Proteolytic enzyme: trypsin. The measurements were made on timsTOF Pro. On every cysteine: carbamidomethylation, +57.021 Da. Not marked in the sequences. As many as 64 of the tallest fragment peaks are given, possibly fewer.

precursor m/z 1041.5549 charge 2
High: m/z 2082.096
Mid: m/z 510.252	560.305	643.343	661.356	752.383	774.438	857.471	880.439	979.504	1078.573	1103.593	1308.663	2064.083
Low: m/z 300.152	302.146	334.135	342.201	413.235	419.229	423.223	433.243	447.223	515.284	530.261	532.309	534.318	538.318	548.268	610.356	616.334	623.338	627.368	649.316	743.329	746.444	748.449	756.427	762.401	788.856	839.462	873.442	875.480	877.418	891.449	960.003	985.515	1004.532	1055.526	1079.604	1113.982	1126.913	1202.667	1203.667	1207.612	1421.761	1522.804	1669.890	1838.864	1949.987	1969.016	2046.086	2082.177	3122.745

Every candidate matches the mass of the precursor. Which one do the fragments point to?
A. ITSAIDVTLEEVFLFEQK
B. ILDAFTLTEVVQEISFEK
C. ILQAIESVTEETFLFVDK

Answer: B (ILDAFTLTEVVQEISFEK). Matched b and y ions by option: 1 for A, 22 for B and 1 for C.

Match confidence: 99%
Annotated peaks:
- 2082.096: p
- 1308.663: y11
- 510.252: y4
- 774.438: b7
- 880.439: y7
- 1078.573: y9
- 979.504: y8
- 661.356: b6
- 752.383: y6
- 560.305: b5
- 1103.593: b10
- 857.471: b8-H2O
- 643.343: b6-H2O
- 1522.804: y13
- 756.427: b7-H2O
- 1207.612: y10
- 875.480: b8
- 746.444: a7
- 1421.761: y12
- 532.309: a5
- 1004.532: b9
- 413.235: b4
- 342.201: b3
- 623.338: y5
- 423.223: y3
- 447.223: internal-LDAF
- 1969.016: y17
- 300.152: internal-LDA
- 1669.890: y14
- 1203.667: b11 M+1
- 1202.667: b11
- 433.243: internal-AFTL